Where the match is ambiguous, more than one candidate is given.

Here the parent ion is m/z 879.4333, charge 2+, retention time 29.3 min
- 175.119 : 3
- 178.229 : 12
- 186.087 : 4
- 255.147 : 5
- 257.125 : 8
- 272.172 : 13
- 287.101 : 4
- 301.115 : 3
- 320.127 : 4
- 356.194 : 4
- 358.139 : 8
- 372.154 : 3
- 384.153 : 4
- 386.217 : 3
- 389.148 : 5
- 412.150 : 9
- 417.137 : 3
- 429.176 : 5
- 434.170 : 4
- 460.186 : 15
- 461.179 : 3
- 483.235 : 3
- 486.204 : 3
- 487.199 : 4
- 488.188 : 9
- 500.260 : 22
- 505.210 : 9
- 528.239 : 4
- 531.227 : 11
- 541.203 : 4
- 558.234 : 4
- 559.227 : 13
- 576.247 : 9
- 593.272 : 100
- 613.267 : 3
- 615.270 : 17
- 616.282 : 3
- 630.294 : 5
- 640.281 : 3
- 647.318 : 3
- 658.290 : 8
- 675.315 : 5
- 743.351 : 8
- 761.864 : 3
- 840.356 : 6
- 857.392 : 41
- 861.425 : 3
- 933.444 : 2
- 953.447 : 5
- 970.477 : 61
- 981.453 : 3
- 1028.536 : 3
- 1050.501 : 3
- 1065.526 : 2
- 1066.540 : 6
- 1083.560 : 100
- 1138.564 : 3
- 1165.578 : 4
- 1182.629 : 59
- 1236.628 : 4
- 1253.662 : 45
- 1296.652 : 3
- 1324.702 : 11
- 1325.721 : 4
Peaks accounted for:
  175.119 y1
  272.172 y2
  386.217 y3
  500.260 y4
  743.351 y6
  857.392 y7
  970.477 y8
  1083.560 y9
  1182.629 y10
  1253.662 y11
  1324.702 y12
  320.127 b3
  434.170 b4
  505.210 b5
  576.247 b6
  675.315 b7
  255.147 y2-NH3
  483.235 y4-NH3
  840.356 y7-NH3
  953.447 y8-NH3
  1066.540 y9-NH3
  1236.628 y11-NH3
  417.137 b4-NH3
  487.199 b5-H2O
  558.234 b6-H2O
  658.290 b7-NH3
  647.318 a7
  186.087 internal NA
  257.125 internal NAA
  287.101 internal GDN
  301.115 internal DNA
  356.194 internal INQ
  358.139 internal NQD
  372.154 internal DNAA
Putative IDs:
  FGDNAAVIINQDNNPR: 0.99
Chemical formula: C74H116N24O26; Intensity explained: 65%; Bond coverage: 12 of 15; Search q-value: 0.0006; Precursor neutral mass: 1756.852 Da

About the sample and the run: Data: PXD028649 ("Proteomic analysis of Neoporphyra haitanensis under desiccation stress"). Sample from Pyropia haitanensis. Sample conditions: material: thalli; treatment: hydrated (control). Enzyme: trypsin. MS instrument: Orbitrap Fusion Lumos | fragmentation: HCD.